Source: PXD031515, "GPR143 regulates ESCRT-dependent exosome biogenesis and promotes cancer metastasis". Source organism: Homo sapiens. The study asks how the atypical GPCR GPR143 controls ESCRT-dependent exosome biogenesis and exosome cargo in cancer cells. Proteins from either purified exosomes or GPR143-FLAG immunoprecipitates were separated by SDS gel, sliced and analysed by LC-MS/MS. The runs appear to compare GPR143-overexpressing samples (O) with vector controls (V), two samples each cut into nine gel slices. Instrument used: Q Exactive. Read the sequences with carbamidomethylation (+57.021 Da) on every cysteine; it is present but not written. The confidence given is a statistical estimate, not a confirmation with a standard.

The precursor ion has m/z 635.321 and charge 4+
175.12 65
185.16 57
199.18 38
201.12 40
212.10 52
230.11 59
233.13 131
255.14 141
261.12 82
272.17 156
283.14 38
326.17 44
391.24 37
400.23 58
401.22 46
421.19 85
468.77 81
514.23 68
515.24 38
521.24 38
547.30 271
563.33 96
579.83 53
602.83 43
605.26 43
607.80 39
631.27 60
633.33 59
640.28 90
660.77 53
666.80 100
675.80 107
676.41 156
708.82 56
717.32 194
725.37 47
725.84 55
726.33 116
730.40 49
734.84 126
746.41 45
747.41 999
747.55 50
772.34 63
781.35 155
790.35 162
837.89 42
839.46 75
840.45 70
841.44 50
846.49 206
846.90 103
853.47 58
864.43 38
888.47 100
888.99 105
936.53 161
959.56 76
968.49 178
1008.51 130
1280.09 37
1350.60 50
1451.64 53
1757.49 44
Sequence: unassigned